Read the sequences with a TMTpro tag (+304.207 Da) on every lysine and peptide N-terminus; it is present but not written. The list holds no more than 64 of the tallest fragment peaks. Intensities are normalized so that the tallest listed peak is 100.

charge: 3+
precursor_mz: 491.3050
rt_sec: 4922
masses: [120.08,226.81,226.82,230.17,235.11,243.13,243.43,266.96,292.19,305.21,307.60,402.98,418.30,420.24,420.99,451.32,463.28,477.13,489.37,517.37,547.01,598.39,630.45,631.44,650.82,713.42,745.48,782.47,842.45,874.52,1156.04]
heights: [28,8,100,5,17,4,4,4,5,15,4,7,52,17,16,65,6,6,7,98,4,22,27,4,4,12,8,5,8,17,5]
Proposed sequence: LVLEDFK - firm, 99%
Elemental formula: C57[13C]14H116N10[15N]4O18; Calculated monoisotopic mass: 1470.8943 Da; Intensity explained: 61%; Organism: Bdellovibrio bacteriovorus; Order not shown by the fragments: none
Assigned peaks:
  451.32 y1
  598.39 y2
  713.42 y3
  842.45 y4
  418.30 b1
  517.37 b2
  630.45 b3
  874.52 b5
  489.37 a2
  243.13 LE internal
  120.08 imm(F)
  305.21 intact tag

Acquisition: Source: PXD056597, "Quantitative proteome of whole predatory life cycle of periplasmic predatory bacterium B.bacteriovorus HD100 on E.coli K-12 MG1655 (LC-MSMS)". Sample origin: Bdellovibrio bacteriovorus HD100. Conditions of this sample: strain: HD100 and K-12 MG1655; material: cell pellet; genotype: wild type; medium: Ca/HEPES buffer. Enzymatic digestion was performed using trypsin. Spectra were acquired on Orbitrap Fusion Lumos.